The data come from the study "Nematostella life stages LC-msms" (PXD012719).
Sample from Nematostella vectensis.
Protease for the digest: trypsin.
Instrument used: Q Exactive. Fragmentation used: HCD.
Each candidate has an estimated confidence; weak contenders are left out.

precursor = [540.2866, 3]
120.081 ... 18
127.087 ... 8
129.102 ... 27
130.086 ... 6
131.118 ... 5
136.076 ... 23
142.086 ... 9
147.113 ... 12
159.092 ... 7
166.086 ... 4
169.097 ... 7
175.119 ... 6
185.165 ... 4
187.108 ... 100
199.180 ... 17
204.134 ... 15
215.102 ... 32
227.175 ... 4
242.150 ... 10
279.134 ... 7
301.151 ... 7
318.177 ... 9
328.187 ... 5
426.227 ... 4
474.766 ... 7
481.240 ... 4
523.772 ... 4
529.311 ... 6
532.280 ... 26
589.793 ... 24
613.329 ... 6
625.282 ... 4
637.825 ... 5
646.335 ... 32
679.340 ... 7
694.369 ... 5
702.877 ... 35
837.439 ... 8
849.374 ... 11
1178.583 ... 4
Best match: DVIIDDRLPTYNGK [very high, 99%]
Modified residues: none
Chemical formula: C71H115N19O24
Precursor error: +1.1 ppm
Backbone bonds with an ion: 10 of 13
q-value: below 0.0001
From protein: Uncharacterized protein (NEMVEDRAFT_v1g243450, A7S7W7)
Order not fixed by the main ion series: D1-V2, R7-L8, P9-T10
Annotation: a2 = 187.108; y12^2 = 702.877; y11^2 = 646.335; b2 = 215.102; y1-H2O = 129.102; y9^2 = 532.280; y10^2 = 589.793; Y immonium = 136.076; II-CO internal = 199.180; y2 = 204.134; y1 = 147.113; y3 = 318.177; y6 = 679.340; y8^2 = 474.766; y3-NH3 = 301.151; y1-NH3 = 130.086; y11-NH3^2 = 637.825; y12-NH3^2 = 694.369; b3 = 328.187; y9-NH3^2 = 523.772; y10 = 1178.583; II internal = 227.175; y4 = 481.240